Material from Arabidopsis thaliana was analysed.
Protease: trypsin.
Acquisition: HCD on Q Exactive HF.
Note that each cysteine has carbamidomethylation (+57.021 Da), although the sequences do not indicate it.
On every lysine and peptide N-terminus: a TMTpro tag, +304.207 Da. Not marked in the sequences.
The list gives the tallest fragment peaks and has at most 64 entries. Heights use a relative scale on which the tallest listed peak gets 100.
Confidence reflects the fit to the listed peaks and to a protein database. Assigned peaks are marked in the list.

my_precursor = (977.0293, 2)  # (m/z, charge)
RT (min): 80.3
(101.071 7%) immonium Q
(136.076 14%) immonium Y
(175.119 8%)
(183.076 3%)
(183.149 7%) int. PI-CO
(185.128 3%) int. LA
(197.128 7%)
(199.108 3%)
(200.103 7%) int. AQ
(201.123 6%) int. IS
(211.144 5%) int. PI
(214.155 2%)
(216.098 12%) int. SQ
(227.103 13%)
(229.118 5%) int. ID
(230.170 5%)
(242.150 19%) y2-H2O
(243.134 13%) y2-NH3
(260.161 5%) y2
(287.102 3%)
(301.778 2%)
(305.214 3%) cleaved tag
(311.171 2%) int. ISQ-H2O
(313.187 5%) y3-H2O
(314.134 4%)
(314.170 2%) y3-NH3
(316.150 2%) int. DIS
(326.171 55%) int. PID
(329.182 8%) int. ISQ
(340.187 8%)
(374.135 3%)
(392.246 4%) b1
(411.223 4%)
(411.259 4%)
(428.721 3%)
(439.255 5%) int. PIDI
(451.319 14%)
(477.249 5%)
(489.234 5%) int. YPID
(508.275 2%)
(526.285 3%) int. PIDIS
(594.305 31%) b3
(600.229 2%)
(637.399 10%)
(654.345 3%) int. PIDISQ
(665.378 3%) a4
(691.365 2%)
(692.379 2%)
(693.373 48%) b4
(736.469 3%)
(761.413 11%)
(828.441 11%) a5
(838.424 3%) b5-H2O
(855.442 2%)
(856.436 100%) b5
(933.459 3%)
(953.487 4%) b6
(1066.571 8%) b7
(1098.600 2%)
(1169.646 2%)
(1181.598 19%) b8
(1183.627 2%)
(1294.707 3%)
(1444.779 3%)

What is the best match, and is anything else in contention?
- SSDVYPIDISQLAQL: 0.99

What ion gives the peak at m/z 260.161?
What appears at m/z 260.161 is y2, namely the last 2 residues (QL), charge 1+.

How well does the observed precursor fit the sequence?
By calculation the m/z is 977.0286, which means an error of +0.7 ppm.